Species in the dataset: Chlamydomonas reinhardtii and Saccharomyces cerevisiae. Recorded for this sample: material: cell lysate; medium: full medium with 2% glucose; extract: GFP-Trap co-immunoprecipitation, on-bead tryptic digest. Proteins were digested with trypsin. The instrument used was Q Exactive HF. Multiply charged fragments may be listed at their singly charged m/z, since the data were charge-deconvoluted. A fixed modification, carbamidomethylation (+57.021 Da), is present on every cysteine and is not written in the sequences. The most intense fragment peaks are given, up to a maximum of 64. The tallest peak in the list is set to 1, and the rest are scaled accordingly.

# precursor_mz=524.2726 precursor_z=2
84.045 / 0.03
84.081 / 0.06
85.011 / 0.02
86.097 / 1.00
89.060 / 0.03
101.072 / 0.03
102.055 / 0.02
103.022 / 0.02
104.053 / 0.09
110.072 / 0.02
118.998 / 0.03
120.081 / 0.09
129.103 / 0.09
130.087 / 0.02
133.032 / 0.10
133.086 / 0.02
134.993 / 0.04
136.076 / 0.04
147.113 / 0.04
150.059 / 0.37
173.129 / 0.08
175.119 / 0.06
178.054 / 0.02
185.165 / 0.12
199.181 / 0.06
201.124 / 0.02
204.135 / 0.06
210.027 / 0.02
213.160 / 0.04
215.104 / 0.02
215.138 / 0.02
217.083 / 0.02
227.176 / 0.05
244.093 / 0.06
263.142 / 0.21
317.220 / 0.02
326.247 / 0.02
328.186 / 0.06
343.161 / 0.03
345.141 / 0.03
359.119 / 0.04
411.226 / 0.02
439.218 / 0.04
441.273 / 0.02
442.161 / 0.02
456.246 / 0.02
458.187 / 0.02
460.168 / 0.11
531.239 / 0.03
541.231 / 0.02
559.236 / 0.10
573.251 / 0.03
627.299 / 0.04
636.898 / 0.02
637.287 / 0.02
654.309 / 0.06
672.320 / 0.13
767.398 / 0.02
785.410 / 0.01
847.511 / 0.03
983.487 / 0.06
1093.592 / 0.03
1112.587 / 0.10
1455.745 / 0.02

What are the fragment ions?
150.059: y1
263.142: y2
217.083: b2
345.141: b3
460.168: b4
559.236: b5
672.320: b6
785.410: b7
442.161: b4-H2O
541.231: b5-H2O
654.309: b6-H2O
767.398: b7-H2O
531.239: a5
185.165: int(VL-CO)
199.181: int(LI-CO)
213.160: int(VL)
215.104: int(DV)
227.176: int(LI)
244.093: int(DQ)
328.186: int(DVL)
343.161: int(QDV)
359.119: int(DQD)
441.273: int(DVLI)
456.246: int(QDVL)
458.187: int(DQDV)
84.045: imm. Q-NH3
86.097: imm. L/I
101.072: imm. Q
104.053: imm. M

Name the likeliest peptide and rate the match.
TDQDVLIIM
Certainty: firm

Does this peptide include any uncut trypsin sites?
No missed sites.